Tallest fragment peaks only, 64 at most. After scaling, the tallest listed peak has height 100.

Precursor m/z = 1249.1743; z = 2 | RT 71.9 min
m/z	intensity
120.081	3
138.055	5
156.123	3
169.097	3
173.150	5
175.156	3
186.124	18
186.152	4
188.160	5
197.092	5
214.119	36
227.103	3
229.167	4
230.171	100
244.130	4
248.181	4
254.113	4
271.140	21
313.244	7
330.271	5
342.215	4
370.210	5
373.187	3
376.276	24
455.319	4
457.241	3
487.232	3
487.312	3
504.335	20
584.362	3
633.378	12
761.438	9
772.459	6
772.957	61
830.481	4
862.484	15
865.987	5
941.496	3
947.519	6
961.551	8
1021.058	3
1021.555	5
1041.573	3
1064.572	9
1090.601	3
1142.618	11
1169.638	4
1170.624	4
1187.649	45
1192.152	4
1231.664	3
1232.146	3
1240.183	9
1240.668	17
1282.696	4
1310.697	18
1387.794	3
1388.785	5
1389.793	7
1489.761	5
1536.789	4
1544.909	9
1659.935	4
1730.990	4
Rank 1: NVGVSFYADK(tmt)PEVTQEQK(tmt)
Probability: 99%
Modifications: a TMT 6/10/11-plex tag on K10 and a TMT 6/10/11-plex tag on K18
Intensity explained: 83%
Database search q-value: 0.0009
Residues the ladder does not order: none
Annotated peaks: 120.081 is imm. F | 186.124 is a2 | 197.092 is b2-NH3 | 214.119 is b2 | 227.103 is int PE | 230.171 is cleaved tag | 244.130 is int GVS | 254.113 is b3-NH3 | 271.140 is b3 | 342.215 is a4 | 370.210 is b4 | 376.276 is y1 | 455.319 is int K(tmt)P | 457.241 is b5 | 487.312 is y2-NH3 | 504.335 is y2 | 584.362 is int K(tmt)PE | 633.378 is y3 | 761.438 is y4 | 772.957 is y9++ | 862.484 is y5 | 865.987 is y11++ | 947.519 is y12++ | 961.551 is y6 | 1021.058 is y13++ | 1021.555 is y13++ isotope | 1064.572 is y14++ | 1090.601 is y7 | 1142.618 is y16++ | 1169.638 is y8-H2O | 1170.624 is y8-NH3 | 1187.649 is y8 | 1192.152 is y17++ | 1240.668 is prec-NH3++ | 1282.696 is a10 | 1310.697 is b10 | 1536.789 is b12 | 1544.909 is y9 | 1659.935 is y10

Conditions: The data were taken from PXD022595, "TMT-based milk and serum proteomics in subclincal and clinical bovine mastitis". The biological source of the sample is Bos taurus. BCA protein assay; 35 µg protein reduced (DTT), alkylated (IAA), acetone-precipitated, trypsin-digested; TMT sixplex labelling with pooled internal standard; DDA LC-MS/MS on Q Exactive. The protease used was trypsin. Data were collected on Q Exactive.